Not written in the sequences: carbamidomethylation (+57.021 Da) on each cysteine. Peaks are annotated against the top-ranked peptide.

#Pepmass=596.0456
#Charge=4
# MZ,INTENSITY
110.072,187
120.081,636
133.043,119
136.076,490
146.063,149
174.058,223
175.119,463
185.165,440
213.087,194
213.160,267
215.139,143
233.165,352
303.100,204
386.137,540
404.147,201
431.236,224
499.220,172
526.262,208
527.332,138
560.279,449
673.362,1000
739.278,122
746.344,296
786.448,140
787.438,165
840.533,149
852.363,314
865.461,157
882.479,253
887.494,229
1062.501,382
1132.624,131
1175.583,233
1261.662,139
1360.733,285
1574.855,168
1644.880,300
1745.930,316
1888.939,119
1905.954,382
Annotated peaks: {"175.119": "y1 +R", "526.262": "y4 +STY", "746.344": "y6 +GY", "739.278": "b6", "852.363": "b7 +I", "1062.501": "b9 +PL", "1175.583": "b10 +L", "110.072": "H immonium", "136.076": "Y immonium"}
Best match: DGEHYHIPLLLSPYGYSTYR
Conf.: good, 90%
PTMs: none; Elemental formula: C111H157N27O32; Theoretical neutral mass: 2380.1488 Da; Intensity explained: 24%; Cleavages seen: 7 of 19; Protein match: 5-hydroxyisourate hydrolase (LOC118279254, A0A2H1VGT7); Location: 92-111; Organism: Spodoptera frugiperda; Order not shown by the fragments: D1-H6, P8-L9, L11-Y14, G15-Y16, S17-Y19

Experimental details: The study covers Spodoptera frugiperda and Trichoplusia ni. Proteolysis: trypsin. Note that fragments of known charge are reported as if singly charged.